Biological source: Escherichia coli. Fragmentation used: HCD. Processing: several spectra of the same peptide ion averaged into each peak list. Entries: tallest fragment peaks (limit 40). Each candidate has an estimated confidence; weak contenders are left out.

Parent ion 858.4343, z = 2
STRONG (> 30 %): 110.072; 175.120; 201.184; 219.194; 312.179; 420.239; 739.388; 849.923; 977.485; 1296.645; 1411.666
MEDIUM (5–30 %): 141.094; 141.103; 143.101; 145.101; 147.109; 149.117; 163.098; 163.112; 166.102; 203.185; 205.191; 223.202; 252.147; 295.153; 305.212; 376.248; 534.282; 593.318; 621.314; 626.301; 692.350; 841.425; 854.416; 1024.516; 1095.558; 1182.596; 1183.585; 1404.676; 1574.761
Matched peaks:
110.072,H immonium
175.120,y1
295.153,y2-NH3
305.212,intact tag
312.179,y2
420.239,b1
534.282,b2
593.318,a3
621.314,b3
626.301,y5
692.350,b4
739.388,y6
849.923,parent-NH3^2+
854.416,y7
977.485,b7
1024.516,y9
1095.558,y10
1182.596,y11
1183.585,y11 M+1
1296.645,y12
1404.676,b11
Possible sequences:
#1 (+304.21)-DNSAGLDLANEHR | confident
PTMs: an iTRAQ 8-plex tag on the N-terminus | Share of listed intensity explained: 67% | Protein: Bifunctional protein PutA (putA, P09546) | Location: 617-629 | Taxon: Escherichia coli